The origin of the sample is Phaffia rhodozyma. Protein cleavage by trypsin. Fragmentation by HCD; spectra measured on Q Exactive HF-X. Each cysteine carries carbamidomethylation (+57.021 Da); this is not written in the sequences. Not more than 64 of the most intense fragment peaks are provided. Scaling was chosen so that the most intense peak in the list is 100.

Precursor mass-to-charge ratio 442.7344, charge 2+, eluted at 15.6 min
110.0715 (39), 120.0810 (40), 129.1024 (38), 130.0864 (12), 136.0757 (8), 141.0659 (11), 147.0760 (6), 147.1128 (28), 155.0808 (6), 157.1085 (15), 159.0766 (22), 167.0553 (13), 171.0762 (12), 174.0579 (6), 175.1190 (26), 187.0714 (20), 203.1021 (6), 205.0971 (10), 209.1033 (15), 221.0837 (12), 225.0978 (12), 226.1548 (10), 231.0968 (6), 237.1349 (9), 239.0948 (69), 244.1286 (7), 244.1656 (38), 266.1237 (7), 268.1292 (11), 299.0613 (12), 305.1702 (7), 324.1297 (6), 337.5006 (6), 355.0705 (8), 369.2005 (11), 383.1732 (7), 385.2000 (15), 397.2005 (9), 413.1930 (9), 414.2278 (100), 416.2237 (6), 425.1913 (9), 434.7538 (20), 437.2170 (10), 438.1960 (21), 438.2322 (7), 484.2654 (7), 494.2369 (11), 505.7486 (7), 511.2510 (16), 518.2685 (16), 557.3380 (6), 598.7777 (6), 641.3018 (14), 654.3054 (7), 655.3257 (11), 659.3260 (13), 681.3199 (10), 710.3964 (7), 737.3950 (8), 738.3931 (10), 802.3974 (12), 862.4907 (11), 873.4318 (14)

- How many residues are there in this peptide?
  8 residues long.

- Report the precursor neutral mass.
  883.454 Da [(m/z − 1.00728) × 2].

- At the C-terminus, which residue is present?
  Lysine, written K.

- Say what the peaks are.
  147.1128: y1 | 244.1656: y2 | 305.1702: y5(2+) | 737.3950: y7 | 369.2005: y7(2+) | 205.0971: b2 | 413.1930: b4 | 641.3018: b6 | 129.1024: y1-H2O | 130.0864: y1-NH3 | 226.1548: y2-H2O | 385.2000: a4 | 266.1237: int(GAH) | 437.2170: int(AHVE) | 110.0715: immonium H | 120.0810: immonium F

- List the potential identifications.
  FGAHVEPK [99%]
Looks chimeric with: MDAHAFHSQQR (3+, m/z 443.20): 175.1190: y1 | 518.2685: y4 | 655.3257: y5 | 802.3974: y6 | 873.4318: y7